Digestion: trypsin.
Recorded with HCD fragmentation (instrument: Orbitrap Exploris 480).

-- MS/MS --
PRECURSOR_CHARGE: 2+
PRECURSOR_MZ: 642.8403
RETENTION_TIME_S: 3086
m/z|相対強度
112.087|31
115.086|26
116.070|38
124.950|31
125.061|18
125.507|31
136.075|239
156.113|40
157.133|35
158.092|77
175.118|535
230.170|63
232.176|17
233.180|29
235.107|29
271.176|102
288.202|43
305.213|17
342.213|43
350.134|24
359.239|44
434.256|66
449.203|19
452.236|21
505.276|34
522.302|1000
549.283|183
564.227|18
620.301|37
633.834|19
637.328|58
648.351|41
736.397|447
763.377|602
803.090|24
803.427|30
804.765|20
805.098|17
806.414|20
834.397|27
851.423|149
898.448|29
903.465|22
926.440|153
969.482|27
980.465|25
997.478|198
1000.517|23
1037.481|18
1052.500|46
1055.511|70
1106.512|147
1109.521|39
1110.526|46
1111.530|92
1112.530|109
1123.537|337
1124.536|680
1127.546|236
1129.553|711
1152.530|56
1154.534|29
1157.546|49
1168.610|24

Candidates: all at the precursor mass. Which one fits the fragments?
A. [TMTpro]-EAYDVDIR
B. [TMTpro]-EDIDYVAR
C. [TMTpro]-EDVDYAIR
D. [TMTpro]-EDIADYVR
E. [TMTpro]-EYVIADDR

C. Compare the matched b and y ions: 5 for A, 5 for B, 13 for C, 5 for D and 3 for E.

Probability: 0.99
Assignments: y1 at 175.118, y2 at 288.202, y3 at 359.239, y4 at 522.302, y5 at 637.328, y6 at 736.397, y7 at 851.423, b1 at 434.256, b2 at 549.283, b3 at 648.351, b4 at 763.377, b5 at 926.440, b6 at 997.478, y1-NH3 at 158.092, y2-NH3 at 271.176, y3-NH3 at 342.213, y4-NH3 at 505.276, y5-NH3 at 620.301, y7-NH3 at 834.397, a5 at 898.448, a6 at 969.482, precursor-H2O^2+ at 633.834, internal-YA at 235.107, internal-DYA at 350.134, internal-VDYA at 449.203, imm R-NH3 at 112.087, imm Y at 136.075, cleaved tag at 305.213